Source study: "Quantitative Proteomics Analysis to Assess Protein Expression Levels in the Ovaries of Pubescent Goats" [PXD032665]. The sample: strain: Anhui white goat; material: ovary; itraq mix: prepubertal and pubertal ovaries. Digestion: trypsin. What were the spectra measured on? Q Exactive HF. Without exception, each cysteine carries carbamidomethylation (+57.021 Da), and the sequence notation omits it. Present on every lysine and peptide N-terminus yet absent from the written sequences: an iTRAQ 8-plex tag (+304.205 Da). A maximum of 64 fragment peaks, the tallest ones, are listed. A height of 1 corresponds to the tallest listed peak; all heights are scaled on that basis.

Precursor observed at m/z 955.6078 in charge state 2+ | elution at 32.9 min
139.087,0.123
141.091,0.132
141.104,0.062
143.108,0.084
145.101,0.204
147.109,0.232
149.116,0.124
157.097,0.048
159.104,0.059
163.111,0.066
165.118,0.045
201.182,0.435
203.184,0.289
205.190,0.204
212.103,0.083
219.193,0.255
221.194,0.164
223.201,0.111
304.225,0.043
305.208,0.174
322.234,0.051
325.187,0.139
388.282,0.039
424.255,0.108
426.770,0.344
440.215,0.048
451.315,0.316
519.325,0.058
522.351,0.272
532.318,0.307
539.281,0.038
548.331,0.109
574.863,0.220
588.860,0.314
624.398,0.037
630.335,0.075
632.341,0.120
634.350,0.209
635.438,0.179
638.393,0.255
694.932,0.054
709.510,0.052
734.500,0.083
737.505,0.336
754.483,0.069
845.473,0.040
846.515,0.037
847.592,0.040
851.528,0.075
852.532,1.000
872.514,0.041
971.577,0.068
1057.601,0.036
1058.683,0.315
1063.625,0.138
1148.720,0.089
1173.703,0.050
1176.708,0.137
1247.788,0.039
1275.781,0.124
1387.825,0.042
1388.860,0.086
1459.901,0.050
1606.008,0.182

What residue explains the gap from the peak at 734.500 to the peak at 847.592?
The two peaks differ by 113.092; this matches leucine or isoleucine (L/I), residue mass 113.084.

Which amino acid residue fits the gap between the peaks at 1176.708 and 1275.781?
Observed difference: 99.073. Matching residue: valine (V). Residue mass: 99.068.

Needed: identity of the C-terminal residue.
Lysine (K)

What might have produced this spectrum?
KDPNIVIAK
How sure: 0.99

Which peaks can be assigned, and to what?
212.103	int PN
305.208	intact tag
325.187	int PNI
424.255	int PNIV
451.315	y1
522.351	y2
532.318	b4++
588.860	b5++
635.438	y3
638.393	b6++
694.932	b7++
709.510	a1
734.500	y4
737.505	b1
847.592	y5
852.532	b2
1058.683	y7
1063.625	b4
1148.720	a5
1173.703	y8
1176.708	b5
1247.788	a6
1275.781	b6
1388.860	b7
1459.901	b8

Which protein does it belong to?
Protein disulfide-isomerase (A0A8C2RAB3), residues 425 to 433; it is shared, with other genes numbering 2.

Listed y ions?
y1, y2, y3, y4, y5, y7 and y8.

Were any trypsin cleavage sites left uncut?
missed=1; after K1.